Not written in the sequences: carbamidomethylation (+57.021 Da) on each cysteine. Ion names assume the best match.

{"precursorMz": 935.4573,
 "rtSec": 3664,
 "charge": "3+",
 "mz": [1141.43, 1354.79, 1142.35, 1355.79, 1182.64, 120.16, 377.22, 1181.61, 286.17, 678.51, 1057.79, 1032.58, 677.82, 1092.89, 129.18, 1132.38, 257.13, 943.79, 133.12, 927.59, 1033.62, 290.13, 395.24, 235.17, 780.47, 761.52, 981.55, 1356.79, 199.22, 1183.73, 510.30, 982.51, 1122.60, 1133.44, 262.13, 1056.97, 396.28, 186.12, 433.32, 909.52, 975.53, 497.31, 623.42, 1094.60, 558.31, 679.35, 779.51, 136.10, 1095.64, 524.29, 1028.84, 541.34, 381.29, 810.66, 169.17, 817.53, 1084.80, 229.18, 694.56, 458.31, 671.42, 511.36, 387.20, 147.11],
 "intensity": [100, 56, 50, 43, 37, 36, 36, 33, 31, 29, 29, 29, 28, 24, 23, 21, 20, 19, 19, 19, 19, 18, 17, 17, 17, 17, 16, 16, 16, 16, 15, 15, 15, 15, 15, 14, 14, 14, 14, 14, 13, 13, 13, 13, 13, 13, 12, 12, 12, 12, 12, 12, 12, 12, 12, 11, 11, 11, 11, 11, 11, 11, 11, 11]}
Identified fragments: y9 at 975.53, y10 at 1032.58, y13 at 1354.79, y13++ at 677.82, y18++ at 943.79, y20++ at 1028.84, y22++ at 1092.89, y23++ at 1141.43, b2 at 235.17, b3 at 395.24, b4 at 524.29, b22++ at 1094.60, y2-H2O at 229.18, b3-H2O at 377.22, y21++ or b21-H2O++ at 1056.97, imm(F) at 120.16, y10 isotope at 1033.62, y13 isotope at 1355.79
First choice: FSCEPAGGLTSLTEPPKGPGFGVRDDL
Estimated confidence: 90%
Close rivals: none found
Mods: only the fixed ones; Molecular formula: C123H190N32O41S; Calculated monoisotopic mass: 2803.3487 Da; Precursor mass error: +0.5 ppm; Backbone bonds with an ion: 10 of 26; Neutral mass: 2803.350 Da; Residues whose order the peaks leave open: F1-S2, A6-G7, G8-L9, T10-E14, P15-K17, P19-G22, V23-L27

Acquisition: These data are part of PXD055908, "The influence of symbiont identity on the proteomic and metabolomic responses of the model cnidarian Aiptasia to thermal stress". This one is from Exaiptasia diaphana. Recorded for this sample: material: host tissue fraction (symbionts removed). The proteins underwent trypsin digestion. Acquisition: HCD on Orbitrap Fusion Lumos. Fragments were measured at unit resolution, so match them within 0.5 m/z.